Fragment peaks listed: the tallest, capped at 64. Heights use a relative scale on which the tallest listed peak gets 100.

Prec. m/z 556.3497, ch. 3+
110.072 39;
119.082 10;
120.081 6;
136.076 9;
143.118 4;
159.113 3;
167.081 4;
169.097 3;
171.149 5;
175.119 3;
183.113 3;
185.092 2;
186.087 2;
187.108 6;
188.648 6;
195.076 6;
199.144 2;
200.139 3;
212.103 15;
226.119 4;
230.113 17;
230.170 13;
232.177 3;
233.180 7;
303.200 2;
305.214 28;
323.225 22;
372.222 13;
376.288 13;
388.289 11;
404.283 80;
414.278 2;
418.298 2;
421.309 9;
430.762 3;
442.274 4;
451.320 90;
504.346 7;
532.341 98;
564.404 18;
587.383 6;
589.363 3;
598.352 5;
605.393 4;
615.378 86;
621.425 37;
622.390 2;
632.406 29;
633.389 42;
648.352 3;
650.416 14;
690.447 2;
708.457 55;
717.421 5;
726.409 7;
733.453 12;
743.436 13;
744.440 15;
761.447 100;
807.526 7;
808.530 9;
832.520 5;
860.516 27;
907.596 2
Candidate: [TMTpro]-VQTQVVSGLK[TMTpro]
Certainty: 99%
Alternatives: none in contention
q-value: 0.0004 | Stretches of unproven order: none
Peak identities: 451.320: y1; 564.404: y2; 621.425: y3; 708.457: y4; 807.526: y5; 404.283: b1; 532.341: b2; 633.389: b3; 761.447: b4; 860.516: b5; 690.447: y4-18; 615.378: b3-18; 743.436: b4-18; 376.288: a1; 504.346: a2; 605.393: a3; 733.453: a4; 832.520: a5; 159.113: internal VS-28; 169.097: internal VS-18; 171.149: internal VV-28; 187.108: internal VS; 199.144: internal VV; 212.103: internal QT-18; 230.113: internal QT; 305.214: whole tag

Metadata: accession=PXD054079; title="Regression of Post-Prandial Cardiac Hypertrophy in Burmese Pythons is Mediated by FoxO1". Species: Python bivittatus. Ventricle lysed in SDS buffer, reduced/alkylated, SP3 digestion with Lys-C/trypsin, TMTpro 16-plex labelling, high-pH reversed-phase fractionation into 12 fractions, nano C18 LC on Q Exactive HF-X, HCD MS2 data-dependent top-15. Recorded for this sample: material: heart ventricle tissue; mixed: pooled feeding timepoints (TMT multiplex). Digested with trypsin. The spectra were recorded on Q Exactive HF-X. Fragments with a clear isotope pattern were recalculated as singly charged ions.